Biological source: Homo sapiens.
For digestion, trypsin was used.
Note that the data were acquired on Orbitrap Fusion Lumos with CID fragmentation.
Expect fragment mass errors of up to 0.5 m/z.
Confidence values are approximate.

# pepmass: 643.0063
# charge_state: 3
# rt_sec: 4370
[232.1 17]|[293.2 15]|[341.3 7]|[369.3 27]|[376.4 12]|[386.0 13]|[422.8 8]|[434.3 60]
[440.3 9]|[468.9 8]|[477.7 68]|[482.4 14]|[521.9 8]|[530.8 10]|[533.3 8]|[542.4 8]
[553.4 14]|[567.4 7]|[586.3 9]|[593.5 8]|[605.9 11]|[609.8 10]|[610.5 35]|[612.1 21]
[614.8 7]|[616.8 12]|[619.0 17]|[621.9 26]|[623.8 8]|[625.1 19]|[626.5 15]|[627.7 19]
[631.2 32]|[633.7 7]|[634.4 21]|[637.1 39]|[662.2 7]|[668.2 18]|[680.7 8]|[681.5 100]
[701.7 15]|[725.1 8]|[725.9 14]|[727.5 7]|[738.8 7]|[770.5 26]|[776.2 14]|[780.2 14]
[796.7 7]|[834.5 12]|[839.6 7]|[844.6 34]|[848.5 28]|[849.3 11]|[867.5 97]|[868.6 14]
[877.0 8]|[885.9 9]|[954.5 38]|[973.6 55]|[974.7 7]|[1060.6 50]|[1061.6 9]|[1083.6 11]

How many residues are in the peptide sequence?
It contains 15 residues.

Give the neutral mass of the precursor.
1925.997 Da, from (m/z − 1.00728) × 3.

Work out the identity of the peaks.
681.5 b5, 867.5 y7, 477.7 y8^2, 434.3 y7^2, 973.6 b7, 1060.6 b8, 637.1 parent-18^3, 954.5 y8, 610.5 b4 or y5, 844.6 b6, 848.5 b13^2, 369.3 y3, 770.5 y6, 232.1 y2, 868.6 y7 iso1, 780.2 b12^2, 482.4 y4, 553.4 b3, 386.0 y6^2, 1083.6 y9, 530.8 b8^2, 1061.6 b8 iso1, 440.3 b2 or y11^3, 877.0 b14^2, 542.4 y9^2, 533.3 y9-18^2, 623.8 y10^2, 422.8 b6^2, 521.9 b8-18^2, 468.9 y8-18^2, 839.6 b13-18^2, 614.8 y10-18^2, 974.7 b7 iso1

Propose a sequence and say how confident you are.
  [TMT6plex]-PLIGAYESPC[Carbamidomethyl]QLHGR (prob. 99%)

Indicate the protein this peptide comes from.
WD repeat-containing protein 81 (WDR81, Q562E7), residues 965 to 979.

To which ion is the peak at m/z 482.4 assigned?
The m/z 482.4 peak is y4, meaning the last 4 residues (LHGR), charge 1+.

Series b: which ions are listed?
b3, b5, b6, b7, b8, b12, b13 and b14.